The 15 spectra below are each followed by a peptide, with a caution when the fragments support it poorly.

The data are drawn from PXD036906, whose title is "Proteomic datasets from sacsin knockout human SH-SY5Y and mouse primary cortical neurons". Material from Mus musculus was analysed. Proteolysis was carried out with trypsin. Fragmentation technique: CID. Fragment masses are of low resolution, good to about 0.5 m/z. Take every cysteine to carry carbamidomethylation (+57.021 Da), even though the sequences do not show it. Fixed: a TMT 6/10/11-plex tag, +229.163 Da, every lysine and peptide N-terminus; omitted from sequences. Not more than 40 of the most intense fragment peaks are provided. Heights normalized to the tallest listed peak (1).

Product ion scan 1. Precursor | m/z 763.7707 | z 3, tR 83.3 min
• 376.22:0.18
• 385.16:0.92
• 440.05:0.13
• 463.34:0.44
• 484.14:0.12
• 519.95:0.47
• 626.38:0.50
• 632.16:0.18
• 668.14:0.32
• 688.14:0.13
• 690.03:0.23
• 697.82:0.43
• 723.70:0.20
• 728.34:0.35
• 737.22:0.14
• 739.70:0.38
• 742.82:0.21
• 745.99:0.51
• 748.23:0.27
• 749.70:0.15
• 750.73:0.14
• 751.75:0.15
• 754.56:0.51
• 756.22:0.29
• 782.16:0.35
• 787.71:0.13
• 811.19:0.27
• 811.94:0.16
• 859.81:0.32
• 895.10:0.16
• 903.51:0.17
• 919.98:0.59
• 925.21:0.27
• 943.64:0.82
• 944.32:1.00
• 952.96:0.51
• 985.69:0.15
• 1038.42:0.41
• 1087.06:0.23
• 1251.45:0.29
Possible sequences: {"GAAGSGPVVLPAGMINPSVPIR": "fairly high, 90%"}
Formula: C99[13C]4H174N27[15N]O28S
Matched intensity: 44%
Protein: Neurobeachin (Nbea, Q9EPN1)
Observed mass: 2288.290 Da
Assignments:
385.16 → y3
484.14 → y4
668.14 → y6
782.16 → y7
1251.45 → y12
626.38 → y12 2+
925.21 → b9
1038.42 → b10
632.16 → b13 2+
697.82 → b14 2+
754.56 → b15 2+
811.19 → b16 2+
859.81 → b17 2+
903.51 → b18 2+
952.96 → b19 2+
723.70 → y14-NH3 2+ or y14-H2O 2+

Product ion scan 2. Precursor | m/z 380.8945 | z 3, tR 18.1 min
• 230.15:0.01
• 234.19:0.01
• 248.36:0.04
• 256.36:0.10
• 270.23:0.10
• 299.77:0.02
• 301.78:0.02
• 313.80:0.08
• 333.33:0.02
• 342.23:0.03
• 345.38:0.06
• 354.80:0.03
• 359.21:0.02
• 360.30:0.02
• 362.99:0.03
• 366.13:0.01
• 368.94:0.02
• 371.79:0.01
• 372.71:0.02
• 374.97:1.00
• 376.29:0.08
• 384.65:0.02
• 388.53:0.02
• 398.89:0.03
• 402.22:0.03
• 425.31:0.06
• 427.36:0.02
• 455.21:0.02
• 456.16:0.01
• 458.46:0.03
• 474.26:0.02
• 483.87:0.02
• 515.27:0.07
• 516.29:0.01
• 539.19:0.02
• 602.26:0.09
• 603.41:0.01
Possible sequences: {"ATHSGLGLR": "high, 99%"}
Formula: C46[13C]4H86N15[15N]O14
Matched intensity: 71%
Protein: Neuropilin-1 (Nrp1, P97333)
Observed mass: 1139.662 Da
Assignments:
345.38 → y3
458.46 → y4
515.27 → y5
602.26 → y6
402.22 → b2
539.19 → b3
313.80 → b4 2+
342.23 → b5 2+
398.89 → b6 2+
270.23 → b3 2+ or y2-H2O
374.97 → prec-H2O 3+
516.29 → y5 isotope
603.41 → y6 isotope

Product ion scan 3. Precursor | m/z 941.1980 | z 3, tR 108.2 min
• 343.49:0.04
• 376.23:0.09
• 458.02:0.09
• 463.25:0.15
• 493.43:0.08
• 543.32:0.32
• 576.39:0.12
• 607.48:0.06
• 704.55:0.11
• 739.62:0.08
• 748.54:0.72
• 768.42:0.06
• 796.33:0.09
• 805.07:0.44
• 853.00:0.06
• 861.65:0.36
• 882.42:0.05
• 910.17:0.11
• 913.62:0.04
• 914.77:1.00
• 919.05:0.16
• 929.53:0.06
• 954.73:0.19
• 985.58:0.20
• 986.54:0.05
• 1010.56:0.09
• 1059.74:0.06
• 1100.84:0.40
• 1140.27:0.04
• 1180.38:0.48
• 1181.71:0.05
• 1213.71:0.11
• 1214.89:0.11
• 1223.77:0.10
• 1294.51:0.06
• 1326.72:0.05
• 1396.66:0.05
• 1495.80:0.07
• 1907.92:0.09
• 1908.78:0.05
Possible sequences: {"LAEPQNQGNSQVLLDAPIQLSK": "high, 99%"}
Formula: C118[13C]8H211N31[15N]2O39
Matched intensity: 96%
Protein: ATP-binding cassette sub-family F member 3 (Abcf3, Q8K268)
Observed mass: 2820.572 Da
Assignments:
376.23 → y1
463.25 → y2
576.39 → y3
914.77 → y6
458.02 → y6 2+
985.58 → y7
493.43 → y7 2+
1100.84 → y8
1213.71 → y9
607.48 → y9 2+
1326.72 → y10
1140.27 → y19 2+
543.32 → b3
768.42 → b5
882.42 → b6
1010.56 → b7
1181.71 → b9
1396.66 → b11
1495.80 → b12
748.54 → b12 2+
805.07 → b13 2+
861.65 → b14 2+
919.05 → b15 2+
1907.92 → b16
954.73 → b16 2+
1059.74 → b18 2+
1180.38 → b20 2+
1223.77 → b21 2+
739.62 → b12-H2O 2+
910.17 → b15-H2O 2+
1214.89 → b21-H2O 2+
704.55 → y4 or y11-H2O 2+
796.33 → b13-H2O 2+ or b13-NH3 2+
986.54 → y7 isotope
1908.78 → b16 isotope

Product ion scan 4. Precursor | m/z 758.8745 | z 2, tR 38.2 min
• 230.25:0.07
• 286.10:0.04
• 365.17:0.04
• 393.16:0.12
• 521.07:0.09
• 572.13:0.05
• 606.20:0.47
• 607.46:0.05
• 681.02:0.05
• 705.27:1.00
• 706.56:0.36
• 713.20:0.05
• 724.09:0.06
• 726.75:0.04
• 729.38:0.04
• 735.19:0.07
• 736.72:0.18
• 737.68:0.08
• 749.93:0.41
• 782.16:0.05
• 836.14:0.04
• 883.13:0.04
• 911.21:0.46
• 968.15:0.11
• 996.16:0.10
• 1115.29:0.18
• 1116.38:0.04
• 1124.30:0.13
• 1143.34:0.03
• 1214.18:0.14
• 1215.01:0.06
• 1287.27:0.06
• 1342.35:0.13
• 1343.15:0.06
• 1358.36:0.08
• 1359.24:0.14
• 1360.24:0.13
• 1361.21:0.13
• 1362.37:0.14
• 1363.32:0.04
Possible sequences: {"YQCTEGFVQR": "high, 99%"}
Formula: C63[13C]4H102N17[15N]O20S
Matched intensity: 50%
Protein: Aggrecan core protein (Acan, Q61282)
Observed mass: 1515.734 Da
Assignments:
606.20 → y5
735.19 → y6
836.14 → y7
996.16 → y8
1124.30 → y9
393.16 → b1
521.07 → b2
681.02 → b3
782.16 → b4
911.21 → b5
968.15 → b6
1115.29 → b7
1214.18 → b8
1342.35 → b9
286.10 → y2-NH3
365.17 → a1
883.13 → a5
749.93 → prec-H2O 2+
1116.38 → b7 isotope
1215.01 → b8 isotope

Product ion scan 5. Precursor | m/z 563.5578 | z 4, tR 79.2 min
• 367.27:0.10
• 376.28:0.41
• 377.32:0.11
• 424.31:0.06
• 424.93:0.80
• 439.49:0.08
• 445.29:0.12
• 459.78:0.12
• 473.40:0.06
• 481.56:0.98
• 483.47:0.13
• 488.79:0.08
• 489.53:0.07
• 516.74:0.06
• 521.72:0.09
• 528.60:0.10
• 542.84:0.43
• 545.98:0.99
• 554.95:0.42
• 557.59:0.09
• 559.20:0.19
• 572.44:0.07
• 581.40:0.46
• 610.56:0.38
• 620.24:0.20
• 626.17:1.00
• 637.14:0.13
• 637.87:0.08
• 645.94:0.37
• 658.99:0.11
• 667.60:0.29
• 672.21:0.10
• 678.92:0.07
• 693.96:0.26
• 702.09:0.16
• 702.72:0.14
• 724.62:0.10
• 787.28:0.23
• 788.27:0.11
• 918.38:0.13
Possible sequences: {"EAELDMNEELDKK": "high, 99%"}
Formula: C88[13C]12H166N19[15N]3O33S
Matched intensity: 61%
Protein: Platelet-activating factor acetylhydrolase IB subunit beta (Pafah1b1, P63005)
Observed mass: 2250.202 Da
Assignments:
376.28 → y1
367.27 → y2 2+
424.93 → y3 2+
481.56 → y4 2+
545.98 → y5 2+
610.56 → y6 2+
667.60 → y7 2+
445.29 → y7 3+
672.21 → b4
787.28 → b5
918.38 → b6
459.78 → b6 2+
516.74 → b7 2+
581.40 → b8 2+
645.94 → b9 2+
702.72 → b10 2+
572.44 → b8-H2O 2+
377.32 → y1 isotope
788.27 → b5 isotope

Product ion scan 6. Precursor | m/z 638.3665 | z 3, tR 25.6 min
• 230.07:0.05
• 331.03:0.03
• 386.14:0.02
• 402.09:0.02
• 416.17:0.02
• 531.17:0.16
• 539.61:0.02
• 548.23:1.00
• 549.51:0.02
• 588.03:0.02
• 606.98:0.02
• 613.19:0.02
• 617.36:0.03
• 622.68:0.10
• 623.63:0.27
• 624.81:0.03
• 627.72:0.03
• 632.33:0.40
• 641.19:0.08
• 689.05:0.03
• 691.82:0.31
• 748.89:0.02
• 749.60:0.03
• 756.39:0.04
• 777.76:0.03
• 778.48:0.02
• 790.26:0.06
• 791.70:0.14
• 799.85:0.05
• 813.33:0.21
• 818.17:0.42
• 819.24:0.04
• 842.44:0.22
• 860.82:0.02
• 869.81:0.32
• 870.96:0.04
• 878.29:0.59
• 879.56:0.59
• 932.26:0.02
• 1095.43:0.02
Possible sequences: {"TAEGTEPKPQGAIR": "high, 99%"}
Formula: C77[13C]8H143N21[15N]2O26
Matched intensity: 61%
Protein: Ankyrin-2 (Ank2, Q8C8R3)
Observed mass: 1912.078 Da
Assignments:
416.17 → y4
641.19 → y6
1095.43 → y8
548.23 → y8 2+
613.19 → y9 2+
691.82 → y11 2+
756.39 → y12 2+
791.70 → y13 2+
331.03 → b1
402.09 → b2
531.17 → b3
588.03 → b4
818.17 → b6
777.76 → b11 2+
813.33 → b12 2+
869.81 → b13 2+
627.72 → b8-H2O 2+
860.82 → b13-H2O 2+
790.26 → a6
632.33 → prec-H2O 3+
819.24 → b6 isotope

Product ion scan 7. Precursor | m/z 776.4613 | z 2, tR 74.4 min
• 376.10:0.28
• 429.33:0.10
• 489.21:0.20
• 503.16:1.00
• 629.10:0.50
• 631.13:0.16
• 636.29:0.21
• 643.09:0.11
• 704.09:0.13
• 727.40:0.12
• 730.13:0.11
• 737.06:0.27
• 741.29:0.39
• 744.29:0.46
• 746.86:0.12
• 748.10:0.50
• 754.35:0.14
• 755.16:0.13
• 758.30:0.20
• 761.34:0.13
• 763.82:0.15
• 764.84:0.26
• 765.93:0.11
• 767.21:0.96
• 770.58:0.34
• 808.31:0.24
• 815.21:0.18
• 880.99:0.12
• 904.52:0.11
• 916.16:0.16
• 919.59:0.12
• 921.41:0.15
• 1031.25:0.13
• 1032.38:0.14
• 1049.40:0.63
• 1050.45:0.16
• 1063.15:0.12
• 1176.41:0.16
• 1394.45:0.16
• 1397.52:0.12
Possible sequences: {"SADQLATFLK": "high, 99%"}
Formula: C65[13C]8H120N14[15N]2O20
Matched intensity: 50%
Protein: FRY like transcription coactivator (Fryl, F8VQ05)
Observed mass: 1550.908 Da
Assignments:
376.10 → y1
489.21 → y2
636.29 → y3
808.31 → y5
921.41 → y6
1049.40 → y7
503.16 → b3
631.13 → b4
744.29 → b5
815.21 → b6
1176.41 → b9
1032.38 → y7-NH3
767.21 → prec-H2O 2+
1050.45 → y7 isotope

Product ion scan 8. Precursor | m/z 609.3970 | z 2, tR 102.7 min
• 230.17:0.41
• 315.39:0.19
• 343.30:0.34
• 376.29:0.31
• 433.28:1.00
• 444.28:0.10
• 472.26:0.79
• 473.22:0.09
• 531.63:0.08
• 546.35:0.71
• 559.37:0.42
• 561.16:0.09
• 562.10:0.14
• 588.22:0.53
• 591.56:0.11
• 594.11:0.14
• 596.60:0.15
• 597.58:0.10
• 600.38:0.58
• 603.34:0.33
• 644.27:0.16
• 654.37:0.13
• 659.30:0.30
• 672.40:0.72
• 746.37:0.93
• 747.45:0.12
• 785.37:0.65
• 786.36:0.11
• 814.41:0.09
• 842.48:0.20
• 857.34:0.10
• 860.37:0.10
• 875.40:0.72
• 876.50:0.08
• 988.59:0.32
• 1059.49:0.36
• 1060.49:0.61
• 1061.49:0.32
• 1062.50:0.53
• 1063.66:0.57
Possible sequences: {"LESLLGK": "fairly high, 95%"}
Formula: C50[13C]8H102N10[15N]2O15
Matched intensity: 62%
Observed mass: 1216.779 Da
Assignments:
376.29 → y1
433.28 → y2
546.35 → y3
659.30 → y4
746.37 → y5
875.40 → y6
343.30 → b1
472.26 → b2
559.37 → b3
672.40 → b4
785.37 → b5
842.48 → b6
654.37 → b4-H2O
315.39 → a1
444.28 → a2
814.41 → a6
600.38 → prec-H2O 2+
473.22 → b2 isotope
747.45 → y5 isotope
786.36 → b5 isotope
876.50 → y6 isotope

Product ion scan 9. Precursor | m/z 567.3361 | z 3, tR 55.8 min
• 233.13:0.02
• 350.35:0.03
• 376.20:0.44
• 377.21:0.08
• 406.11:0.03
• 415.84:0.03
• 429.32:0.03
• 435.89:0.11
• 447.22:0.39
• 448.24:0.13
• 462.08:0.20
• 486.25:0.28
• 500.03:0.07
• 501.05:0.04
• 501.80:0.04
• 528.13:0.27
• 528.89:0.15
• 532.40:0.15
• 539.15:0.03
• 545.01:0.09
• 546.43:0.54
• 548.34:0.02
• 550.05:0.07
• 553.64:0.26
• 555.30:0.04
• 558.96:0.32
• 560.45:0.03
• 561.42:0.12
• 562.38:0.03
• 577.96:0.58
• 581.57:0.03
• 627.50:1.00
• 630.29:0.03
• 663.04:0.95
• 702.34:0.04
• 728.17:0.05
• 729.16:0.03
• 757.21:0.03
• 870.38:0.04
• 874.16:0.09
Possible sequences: {"GPNCVIQGVVAK": "high, 99%"}
Formula: C69[13C]8H132N18[15N]2O20S
Matched intensity: 70%
Protein: Structural maintenance of chromosomes flexible hinge domain-containing protein 1 (Smchd1, Q6P5D8)
Observed mass: 1698.986 Da
Assignments:
376.20 → y1
447.22 → y2
546.43 → y3
702.34 → y5
415.84 → y6 2+
757.21 → b5
870.38 → b6
435.89 → b6 2+
528.13 → b8 2+
577.96 → b9 2+
627.50 → b10 2+
663.04 → b11 2+
429.32 → y2-H2O
630.29 → a4
561.42 → prec-H2O 3+
377.21 → y1 isotope
448.24 → y2 isotope

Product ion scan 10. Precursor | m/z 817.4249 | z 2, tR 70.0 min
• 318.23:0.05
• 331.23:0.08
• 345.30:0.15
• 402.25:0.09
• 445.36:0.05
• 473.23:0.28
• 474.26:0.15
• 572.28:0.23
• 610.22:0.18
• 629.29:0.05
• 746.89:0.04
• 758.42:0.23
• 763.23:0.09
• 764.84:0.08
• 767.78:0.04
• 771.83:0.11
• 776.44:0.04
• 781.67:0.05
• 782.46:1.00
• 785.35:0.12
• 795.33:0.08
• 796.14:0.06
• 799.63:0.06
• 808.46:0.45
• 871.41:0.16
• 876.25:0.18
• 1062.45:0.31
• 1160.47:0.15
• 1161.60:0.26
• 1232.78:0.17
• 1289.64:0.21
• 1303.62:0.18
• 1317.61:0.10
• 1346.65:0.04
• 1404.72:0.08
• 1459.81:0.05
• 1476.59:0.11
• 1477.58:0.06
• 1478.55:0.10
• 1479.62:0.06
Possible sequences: {"TAAVGEICEEGLR": "high, 99%"}
Formula: C65[13C]4H117N18[15N]O24S
Matched intensity: 57%
Protein: tRNA (guanine(26)-N(2))-dimethyltransferase (Trmt1, Q3TX08)
Observed mass: 1632.835 Da
Assignments:
345.30 → y3
763.23 → y6
876.25 → y7
1062.45 → y9
1161.60 → y10
1232.78 → y11
1303.62 → y12
331.23 → b1
402.25 → b2
473.23 → b3
572.28 → b4
629.29 → b5
758.42 → b6
871.41 → b7
1160.47 → b9
1289.64 → b10
1346.65 → b11
1459.81 → b12
445.36 → a3
808.46 → prec-H2O 2+

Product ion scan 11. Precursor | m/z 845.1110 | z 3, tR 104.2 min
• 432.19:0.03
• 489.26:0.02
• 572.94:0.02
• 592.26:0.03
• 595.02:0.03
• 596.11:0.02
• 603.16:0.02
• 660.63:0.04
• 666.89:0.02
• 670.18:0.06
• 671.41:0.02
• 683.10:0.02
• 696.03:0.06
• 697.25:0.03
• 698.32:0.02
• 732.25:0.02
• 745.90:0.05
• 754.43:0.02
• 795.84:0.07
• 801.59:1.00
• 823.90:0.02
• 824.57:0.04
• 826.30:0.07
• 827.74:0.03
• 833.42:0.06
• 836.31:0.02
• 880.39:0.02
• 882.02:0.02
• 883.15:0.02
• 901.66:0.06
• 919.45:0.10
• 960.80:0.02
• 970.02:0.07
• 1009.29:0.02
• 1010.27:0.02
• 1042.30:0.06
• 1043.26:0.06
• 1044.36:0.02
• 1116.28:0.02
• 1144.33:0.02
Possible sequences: {"GIAAQPLYTGYCNYENKI": "fairly high, 90%"}
Formula: C109[13C]8H179N25[15N]2O33S
Matched intensity: 51%
Protein: Beta-hexosaminidase subunit beta (Hexb, P20060)
Observed mass: 2532.311 Da
Assignments:
603.16 → y3
745.90 → y10 2+
670.18 → b5
880.39 → b7
801.59 → b17 3+
592.26 → b10-H2O 2+

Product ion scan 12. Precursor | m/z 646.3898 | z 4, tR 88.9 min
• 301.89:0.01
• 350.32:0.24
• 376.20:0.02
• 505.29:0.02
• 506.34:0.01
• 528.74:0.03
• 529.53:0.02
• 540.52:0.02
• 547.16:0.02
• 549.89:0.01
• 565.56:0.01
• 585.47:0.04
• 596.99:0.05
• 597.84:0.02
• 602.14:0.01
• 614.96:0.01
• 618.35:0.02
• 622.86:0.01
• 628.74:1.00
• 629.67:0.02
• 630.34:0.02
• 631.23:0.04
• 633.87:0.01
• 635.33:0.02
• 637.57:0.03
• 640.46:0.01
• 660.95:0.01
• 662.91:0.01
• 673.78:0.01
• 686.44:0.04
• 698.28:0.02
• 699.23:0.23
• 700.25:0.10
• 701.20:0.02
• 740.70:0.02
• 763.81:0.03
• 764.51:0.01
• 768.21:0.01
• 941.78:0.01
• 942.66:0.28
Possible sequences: {"NVNLIEVSLSDLKPPEK": "fairly high, 90%"}
Formula: C108[13C]12H203N24[15N]3O34
Matched intensity: 77%
Protein: Calmodulin-regulated spectrin-associated protein 2 (Camsap2, Q8C1B1)
Observed mass: 2581.530 Da
Assignments:
699.23 → y4
350.32 → y4 2+
528.74 → y5 2+
686.44 → y8 2+
763.81 → b12 2+
942.66 → b13 2+
628.74 → b13 3+
698.28 → b11-H2O 2+
700.25 → y4 isotope

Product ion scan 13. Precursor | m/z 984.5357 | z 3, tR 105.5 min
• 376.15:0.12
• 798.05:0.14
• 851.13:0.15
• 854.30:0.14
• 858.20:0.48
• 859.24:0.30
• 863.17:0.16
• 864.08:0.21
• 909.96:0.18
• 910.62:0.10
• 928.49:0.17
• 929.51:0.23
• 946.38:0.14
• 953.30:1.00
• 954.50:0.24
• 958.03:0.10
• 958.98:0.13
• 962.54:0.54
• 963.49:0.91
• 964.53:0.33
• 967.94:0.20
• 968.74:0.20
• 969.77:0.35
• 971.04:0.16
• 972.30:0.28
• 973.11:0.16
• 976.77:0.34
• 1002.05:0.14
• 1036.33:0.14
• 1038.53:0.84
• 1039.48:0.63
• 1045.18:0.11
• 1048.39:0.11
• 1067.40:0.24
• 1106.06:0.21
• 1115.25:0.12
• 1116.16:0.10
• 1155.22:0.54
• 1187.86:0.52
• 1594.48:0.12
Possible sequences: {"YGISPDSIILYGQSIGTVPTVDLASR": "low, 60%", "another sequence or form": "low, 40%"}
Observed mass: 2950.585 Da
Assignments:
858.20 → y8
1002.05 → y19 2+
909.96 → b15-H2O 2+
1038.53 → b18-H2O 2+
859.24 → y8 isotope

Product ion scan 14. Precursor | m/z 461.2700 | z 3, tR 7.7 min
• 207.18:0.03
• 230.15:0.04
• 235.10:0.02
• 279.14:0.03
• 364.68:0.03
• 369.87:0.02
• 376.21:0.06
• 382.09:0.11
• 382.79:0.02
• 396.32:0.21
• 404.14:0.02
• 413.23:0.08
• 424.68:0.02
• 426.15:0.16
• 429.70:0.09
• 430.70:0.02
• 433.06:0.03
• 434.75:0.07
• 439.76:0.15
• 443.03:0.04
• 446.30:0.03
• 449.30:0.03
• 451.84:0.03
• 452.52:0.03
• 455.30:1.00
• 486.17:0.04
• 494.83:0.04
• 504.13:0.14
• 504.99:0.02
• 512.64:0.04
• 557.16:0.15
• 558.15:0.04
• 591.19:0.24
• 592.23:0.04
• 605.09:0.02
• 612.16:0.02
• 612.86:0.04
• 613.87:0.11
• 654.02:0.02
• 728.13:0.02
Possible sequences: {"QQAPHSQK": "high, 99%"}
Formula: C54[13C]8H102N16[15N]2O17
Matched intensity: 65%
Observed mass: 1380.788 Da
Assignments:
376.21 → y1
591.19 → y3
364.68 → y4 2+
413.23 → y5 2+
512.64 → y7 2+
557.16 → b3
396.32 → b5 2+
439.76 → b6 2+ or y6-H2O 2+
504.13 → y2 or b7 2+
455.30 → prec-H2O 3+
558.15 → b3 isotope
592.23 → y3 isotope

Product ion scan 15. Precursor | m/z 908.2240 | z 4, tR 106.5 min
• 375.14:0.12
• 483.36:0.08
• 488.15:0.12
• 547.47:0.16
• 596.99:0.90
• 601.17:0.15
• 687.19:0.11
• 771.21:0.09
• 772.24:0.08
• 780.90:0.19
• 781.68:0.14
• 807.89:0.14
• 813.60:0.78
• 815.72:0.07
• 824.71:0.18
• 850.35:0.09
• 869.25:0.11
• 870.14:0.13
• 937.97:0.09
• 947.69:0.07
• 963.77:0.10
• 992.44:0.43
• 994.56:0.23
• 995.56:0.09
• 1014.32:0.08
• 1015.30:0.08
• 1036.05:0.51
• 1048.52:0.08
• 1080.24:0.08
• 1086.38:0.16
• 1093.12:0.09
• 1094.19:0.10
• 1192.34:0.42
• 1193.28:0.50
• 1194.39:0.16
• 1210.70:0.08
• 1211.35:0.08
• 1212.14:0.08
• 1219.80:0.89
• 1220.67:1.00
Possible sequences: {"SLEQYDQVPDGVSGTSLPDLATLNEGILLAER": "fairly high, 90%"}
Formula: C155[13C]4H258N39[15N]O56
Matched intensity: 41%
Protein: Epidermal growth factor receptor substrate 15-like 1 (Eps15l1, Q60902)
Observed mass: 3628.867 Da
Assignments:
375.14 → y3
488.15 → y4
601.17 → y5
771.21 → y7
1014.32 → y9
869.25 → y16 2+
963.77 → y18 2+
992.44 → y19 2+
1036.05 → y20 2+
1219.80 → y24 2+
687.19 → b4
850.35 → b5
1192.34 → b8
780.90 → b12 2+
937.97 → b16-H2O 2+
994.56 → b17-H2O 2+